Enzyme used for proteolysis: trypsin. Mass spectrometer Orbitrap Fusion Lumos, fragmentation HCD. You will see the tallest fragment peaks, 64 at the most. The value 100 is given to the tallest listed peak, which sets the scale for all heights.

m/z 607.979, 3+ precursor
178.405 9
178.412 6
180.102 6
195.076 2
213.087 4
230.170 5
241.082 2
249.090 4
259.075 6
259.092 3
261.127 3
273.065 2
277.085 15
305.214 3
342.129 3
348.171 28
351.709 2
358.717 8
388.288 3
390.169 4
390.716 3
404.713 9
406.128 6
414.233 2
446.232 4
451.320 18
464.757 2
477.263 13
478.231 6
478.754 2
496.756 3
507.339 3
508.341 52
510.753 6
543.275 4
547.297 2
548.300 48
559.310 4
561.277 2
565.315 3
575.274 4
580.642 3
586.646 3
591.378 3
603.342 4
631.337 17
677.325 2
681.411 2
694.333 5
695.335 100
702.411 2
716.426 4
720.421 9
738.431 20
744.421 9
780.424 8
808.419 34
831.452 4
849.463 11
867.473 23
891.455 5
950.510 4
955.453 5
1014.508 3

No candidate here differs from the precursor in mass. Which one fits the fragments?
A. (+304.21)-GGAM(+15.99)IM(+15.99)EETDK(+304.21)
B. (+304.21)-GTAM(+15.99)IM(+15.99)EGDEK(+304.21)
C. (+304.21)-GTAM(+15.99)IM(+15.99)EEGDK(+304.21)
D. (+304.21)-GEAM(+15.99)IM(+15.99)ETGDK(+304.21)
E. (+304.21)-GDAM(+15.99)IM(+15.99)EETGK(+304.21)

Option E. Matched b and y fragment ions: 1 for A, 1 for B, 1 for C, 1 for D and 10 for E.

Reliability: high
Peaks accounted for:
y_1 451.320
y_2 508.341
y_4 738.431
y_5 867.473
y_6 1014.508
b_2 477.263
b_3 548.300
b_4 695.335
b_5 808.419
b_6 955.453
y_3-H2O 591.378
y_4-H2O 720.421
y_5-H2O 849.463
y_6-CH4SO 950.510
b_4-CH4SO 631.337
b_4-H2O 677.325
b_5-CH4SO 744.421
b_6-CH4SO 891.455
a_5 780.424
precursor-CH4SO 3+ 586.646
int(EE-H2O) 241.082
int(M(+15.99)E-CO) 249.090
int(M(+15.99)E-H2O) 259.075
int(EE) 259.092
int(M(+15.99)I) 261.127
int(M(+15.99)E) 277.085
int(IM(+15.99)E) 390.169
int(M(+15.99)EE) 406.128
cleaved tag 305.214